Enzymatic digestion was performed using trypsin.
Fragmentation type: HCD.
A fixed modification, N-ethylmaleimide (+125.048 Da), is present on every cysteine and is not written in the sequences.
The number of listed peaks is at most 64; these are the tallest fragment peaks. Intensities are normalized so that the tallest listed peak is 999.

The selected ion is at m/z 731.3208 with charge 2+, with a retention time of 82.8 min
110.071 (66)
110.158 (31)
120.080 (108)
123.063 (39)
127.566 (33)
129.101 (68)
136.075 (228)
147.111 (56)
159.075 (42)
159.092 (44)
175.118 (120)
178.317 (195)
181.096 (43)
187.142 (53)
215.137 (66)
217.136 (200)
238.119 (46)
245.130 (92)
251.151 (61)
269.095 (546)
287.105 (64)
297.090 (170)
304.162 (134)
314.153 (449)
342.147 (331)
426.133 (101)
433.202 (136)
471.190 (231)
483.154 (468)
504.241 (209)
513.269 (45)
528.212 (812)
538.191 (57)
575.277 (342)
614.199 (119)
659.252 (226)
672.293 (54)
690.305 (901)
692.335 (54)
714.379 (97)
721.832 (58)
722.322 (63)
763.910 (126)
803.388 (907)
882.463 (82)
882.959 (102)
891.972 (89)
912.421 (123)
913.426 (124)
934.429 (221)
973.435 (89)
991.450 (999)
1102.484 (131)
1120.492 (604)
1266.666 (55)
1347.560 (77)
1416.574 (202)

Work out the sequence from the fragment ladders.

The precursor, m/z 731.3208 with charge state 2+, has neutral mass 1460.627 Da.

With water plus a proton (19.018) as the starting point, the y ladder from the C-terminus reads:
y1 175.118: +156.100 = R
y2 304.162: +129.044 = E
y3 433.202: +129.040 = E
y4 504.241: +71.039 = A
y5 575.277: +71.036 = A
y6 690.305: +115.028 = D
y7 803.388: +113.083 = L/I
y8 934.429: +131.041 = M
y9 991.450: +57.021 = G
y10 1120.492: +129.042 = E
From the last y ion to the whole peptide (MH+): 341.14 = perhaps C(+125.05) + L/I (order unknown)

b ions, from the N-terminus, starting at a proton (1.007):
b2 342.147: +341.140 = perhaps C(+125.05) + L/I (order unknown)
b3 471.190: +129.043 = E
b4 528.212: +57.022 = G
b5 659.252: +131.040 = M

What the steps support is <341.140>EGMLDAAEER; they leave the rest open. Leu and Ile weigh the same, so both are written L.

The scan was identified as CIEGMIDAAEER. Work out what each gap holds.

C[Nethylmaleimide]I accounts for the 341.140 gap (calc. 341.141).
Total: 1460.628 Da calculated, 1460.627 Da from the precursor.

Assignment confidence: very strong, 99%
Assignments:
175.118 → y1
304.162 → y2
433.202 → y3
504.241 → y4
575.277 → y5
690.305 → y6
803.388 → y7
934.429 → y8
991.450 → y9
1120.492 → y10
342.147 → b2
471.190 → b3
528.212 → b4
659.252 → b5
672.293 → y6-18
973.435 → y9-18
1102.484 → y10-18
314.153 → a2
722.322 → p-18^2
217.136 → internal MI-28
245.130 → internal MI